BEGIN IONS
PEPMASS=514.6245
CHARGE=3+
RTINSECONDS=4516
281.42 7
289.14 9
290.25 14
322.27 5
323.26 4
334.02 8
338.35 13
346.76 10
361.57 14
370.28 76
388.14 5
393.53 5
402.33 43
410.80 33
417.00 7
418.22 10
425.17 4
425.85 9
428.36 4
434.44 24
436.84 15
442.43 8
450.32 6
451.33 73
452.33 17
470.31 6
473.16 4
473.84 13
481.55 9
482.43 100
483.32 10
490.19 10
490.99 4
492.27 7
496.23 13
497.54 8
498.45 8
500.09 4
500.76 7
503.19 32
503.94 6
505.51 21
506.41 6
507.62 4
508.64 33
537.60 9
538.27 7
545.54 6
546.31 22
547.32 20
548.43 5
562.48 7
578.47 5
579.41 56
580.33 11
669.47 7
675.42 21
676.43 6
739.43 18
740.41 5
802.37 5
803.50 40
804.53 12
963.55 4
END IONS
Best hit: [TMTpro]-LEQQC[Carbamidomethyl]QK[TMTpro]
Confidence: firm, 99%
Lower-ranked matches: n/a
Modifications: a TMTpro tag on the N-terminus, carbamidomethylation on C5 and a TMTpro tag on K7
Elemental formula: C53[13C]14H114N14[15N]4O20S
Calculated monoisotopic mass: 1540.8529 Da
Mass error: -0.8 ppm
Matched intensity: 61%
Backbone bonds with an ion: 6 of 6
Order taken from the database: none
Marked peaks: 290.25 y2++, 338.35 b3++, 370.28 y3++, 402.33 b4++, 418.22 b1+, 434.44 y4++, 451.33 y1+, 452.33 y1+ isotope, 482.43 b5++, 498.45 y5++, 508.64 precursor-H2O+++, 546.31 b6++, 579.41 y2+, 580.33 y2+ isotope, 675.42 b3+, 676.43 b3+ isotope, 739.43 y3+, 740.41 y3+ isotope, 803.50 b4+, 804.53 b4+ isotope, 963.55 b5+

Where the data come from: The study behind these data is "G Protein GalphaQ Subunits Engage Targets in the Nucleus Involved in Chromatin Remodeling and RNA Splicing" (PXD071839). Source species: Homo sapiens. Conditions of this sample: strain: HEK293A; material: cells; extract: streptavidin pulldown of biotinylated proteins; multiplexed conditions: Galphaq(Q209L)-TurboID, Galphaq(wild type)-TurboID, TurboID-CaaX control. Proteolytic enzyme: trypsin. Acquisition: CID on Orbitrap Fusion. Fragment tolerance: 0.5 m/z.